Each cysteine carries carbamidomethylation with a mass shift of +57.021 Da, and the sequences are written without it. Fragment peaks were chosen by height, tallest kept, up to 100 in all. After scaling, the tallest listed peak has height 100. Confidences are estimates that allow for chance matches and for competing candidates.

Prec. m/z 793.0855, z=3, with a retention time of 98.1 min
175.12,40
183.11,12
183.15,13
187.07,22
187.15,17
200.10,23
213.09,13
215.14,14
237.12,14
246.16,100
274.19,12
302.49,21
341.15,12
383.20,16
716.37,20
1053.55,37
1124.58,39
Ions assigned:
ion	m/z
y1	175.12
y2	246.16
y7	716.37
y10	1053.55
y11	1124.58
b3	200.10
internal GE	187.07
internal TL-CO	187.15
internal TL	215.14
Best hit: AAGETLIENLQLASHLANIGDAR
Probability correct: 90%
Elemental formula: C101H169N31O35 | Precursor neutral mass: 2376.235 Da

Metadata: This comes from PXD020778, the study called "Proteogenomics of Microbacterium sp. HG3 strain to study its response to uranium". The biological material was derived from Microbacterium sp. The sample: strain: HG3. The peptides result from digestion with trypsin. The instrument was Q Exactive HF.